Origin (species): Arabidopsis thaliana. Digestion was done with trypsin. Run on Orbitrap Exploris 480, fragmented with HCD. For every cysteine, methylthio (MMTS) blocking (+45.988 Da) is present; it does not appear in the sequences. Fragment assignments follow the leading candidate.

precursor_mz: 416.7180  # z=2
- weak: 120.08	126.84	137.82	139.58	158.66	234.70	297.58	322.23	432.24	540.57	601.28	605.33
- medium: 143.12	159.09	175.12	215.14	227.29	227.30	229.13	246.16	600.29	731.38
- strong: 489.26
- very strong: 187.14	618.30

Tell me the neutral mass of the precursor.
The neutral mass is 831.421 Da, from (m/z − 1.00728) × 2.

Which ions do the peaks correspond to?
| m/z | ion |
|---|---|
| 175.12 | y1 +R |
| 246.16 | y2 +A |
| 432.24 | y3 +W |
| 489.26 | y4 +G |
| 618.30 | y5 +E |
| 731.38 | y6 +L |
| 215.14 | b2 +TL |
| 229.13 | y2-NH3 |
| 600.29 | y5-H2O |
| 601.28 | y5-NH3 |
| 187.14 | a2 |
| 159.09 | W immonium |

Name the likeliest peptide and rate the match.
TLEGWAR (99%)

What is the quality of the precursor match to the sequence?
m/z (calc) = 416.7192; error = -2.9 ppm.

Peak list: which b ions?
b2.